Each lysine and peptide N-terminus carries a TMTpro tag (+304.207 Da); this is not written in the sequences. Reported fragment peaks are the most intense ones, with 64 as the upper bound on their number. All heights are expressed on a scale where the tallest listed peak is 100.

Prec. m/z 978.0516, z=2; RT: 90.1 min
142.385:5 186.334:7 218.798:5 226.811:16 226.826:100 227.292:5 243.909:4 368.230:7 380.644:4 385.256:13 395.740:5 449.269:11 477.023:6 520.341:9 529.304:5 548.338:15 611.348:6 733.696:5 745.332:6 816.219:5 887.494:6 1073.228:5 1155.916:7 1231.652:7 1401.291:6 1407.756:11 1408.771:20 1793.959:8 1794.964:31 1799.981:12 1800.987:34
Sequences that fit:
#1 GSVPFYLYLPEPIR, 90%
Formula: C89[13C]7H144N18[15N]2O23; Calculated monoisotopic mass: 1954.0889 Da; Error: -0.1 ppm; Share of listed intensity explained: 22%; Backbone bonds with an ion: 6 of 13; Protein match: Phosphoglycerol transferase (Bd2574, Q6MK39); Protein positions: 582-595; Taxon: Bdellovibrio bacteriovorus; Measured neutral mass: 1954.089 Da; Order taken from the database: G1-S2, P4-L7, P10-E11, P12-R14
Peaks accounted for: 385.256 is y3 | 611.348 is y5 | 887.494 is y7 | 1407.756 is y11 | 449.269 is b2 | 548.338 is b3 | 1231.652 is b8 | 368.230 is y3-NH3 | 520.341 is a3

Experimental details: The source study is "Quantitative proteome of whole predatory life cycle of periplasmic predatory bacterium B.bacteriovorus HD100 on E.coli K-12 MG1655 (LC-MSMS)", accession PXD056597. The sample derives from Bdellovibrio bacteriovorus HD100. The sample: strain: HD100 and K-12 MG1655; material: cell pellet; genotype: wild type; medium: Ca/HEPES buffer. Digest: trypsin. The spectra were recorded on Orbitrap Fusion Lumos.